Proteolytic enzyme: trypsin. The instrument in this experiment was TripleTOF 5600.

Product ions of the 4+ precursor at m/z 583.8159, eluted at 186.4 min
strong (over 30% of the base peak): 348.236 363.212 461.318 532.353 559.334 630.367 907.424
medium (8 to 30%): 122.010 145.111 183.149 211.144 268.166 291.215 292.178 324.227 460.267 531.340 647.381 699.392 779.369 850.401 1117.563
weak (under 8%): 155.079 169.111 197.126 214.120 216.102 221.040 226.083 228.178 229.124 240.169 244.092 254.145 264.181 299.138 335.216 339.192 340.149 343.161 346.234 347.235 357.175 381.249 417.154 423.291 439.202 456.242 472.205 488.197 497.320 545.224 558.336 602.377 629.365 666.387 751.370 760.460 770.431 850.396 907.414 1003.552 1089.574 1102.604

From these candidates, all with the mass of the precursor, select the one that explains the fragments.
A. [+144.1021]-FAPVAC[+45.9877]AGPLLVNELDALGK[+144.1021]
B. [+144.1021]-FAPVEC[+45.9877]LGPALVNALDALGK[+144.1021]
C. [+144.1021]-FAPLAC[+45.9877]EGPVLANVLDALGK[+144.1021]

[+144.1021]-FAPVAC[+45.9877]AGPLLVNELDALGK[+144.1021], option A. Matched b and y ion counts: 17 for A, 10 for B and 9 for C.

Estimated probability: 99%
Assigned peaks:
int. GP: 155.079
int. PL-CO: 183.149
int. PV: 197.126
int. PL: 211.144
int. VN: 214.120
int. AC[+45.9877]: 221.040
int. NE-H2O: 226.083
int. NE: 244.092
a1: 264.181
int. APV: 268.166
y1: 291.215
b1: 292.178
int. PLL: 324.227
a2: 335.216
int. VNE: 343.161
y2: 348.236
int. NEL: 357.175
b2: 363.212
int. GPLL: 381.249
int. PLLV: 423.291
int. LVNE: 456.242
b3: 460.267
y3: 461.318
int. NELD: 472.205
int. PVAC[+45.9877]A: 488.197
a4: 531.340
y4: 532.353
b4: 559.334
a5: 602.377
y5-H2O: 629.365
b5: 630.367
y5: 647.381
a6: 751.370
y6: 760.460
b6: 779.369
b7: 850.401
b8: 907.424
y8: 1003.552
y9: 1102.604
b10: 1117.563